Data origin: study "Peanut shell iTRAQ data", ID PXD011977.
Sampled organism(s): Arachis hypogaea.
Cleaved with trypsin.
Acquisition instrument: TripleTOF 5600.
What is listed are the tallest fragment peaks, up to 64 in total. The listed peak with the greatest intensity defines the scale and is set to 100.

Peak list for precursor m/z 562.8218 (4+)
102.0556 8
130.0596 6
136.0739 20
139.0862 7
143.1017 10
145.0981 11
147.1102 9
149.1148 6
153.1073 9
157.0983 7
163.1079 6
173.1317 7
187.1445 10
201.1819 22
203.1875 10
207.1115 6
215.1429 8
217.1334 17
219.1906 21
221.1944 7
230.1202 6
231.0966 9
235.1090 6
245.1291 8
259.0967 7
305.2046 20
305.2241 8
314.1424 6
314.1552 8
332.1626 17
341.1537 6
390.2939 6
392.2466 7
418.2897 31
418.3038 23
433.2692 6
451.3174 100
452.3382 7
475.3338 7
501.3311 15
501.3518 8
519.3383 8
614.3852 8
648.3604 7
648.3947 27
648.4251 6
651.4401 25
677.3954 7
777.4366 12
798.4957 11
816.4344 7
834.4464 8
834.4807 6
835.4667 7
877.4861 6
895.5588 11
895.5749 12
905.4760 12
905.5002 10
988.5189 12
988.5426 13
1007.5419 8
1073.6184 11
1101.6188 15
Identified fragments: 451.32 = y1 +K(itraq8), 651.44 = y3 +SL, 798.50 = y4 +F, 895.56 = y5 +P, 418.29 = b1 +(itraq8)-I, 519.34 = b2 +T, 648.39 = b3 +E, 777.44 = b4 +E, 834.45 = b5 +G, 905.50 = b6 +A, 501.33 = b2-H2O, 816.43 = b5-H2O, 988.52 = b7-H2O, 1101.62 = b8-H2O, 332.16 = internal FSP, 102.06 = E immonium
Putative peptide: (itraq8)-ITEEGATLFSPFSLK(itraq8)
Match confidence: 99%
Alternative assignments: none found
Mods: an iTRAQ 8-plex tag on the N-terminus and an iTRAQ 8-plex tag on K15
Calculated mass: 2247.2612 Da
Matched intensity: 41%
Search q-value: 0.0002
Organism: Arachis hypogaea
Precursor neutral mass: 2247.258 Da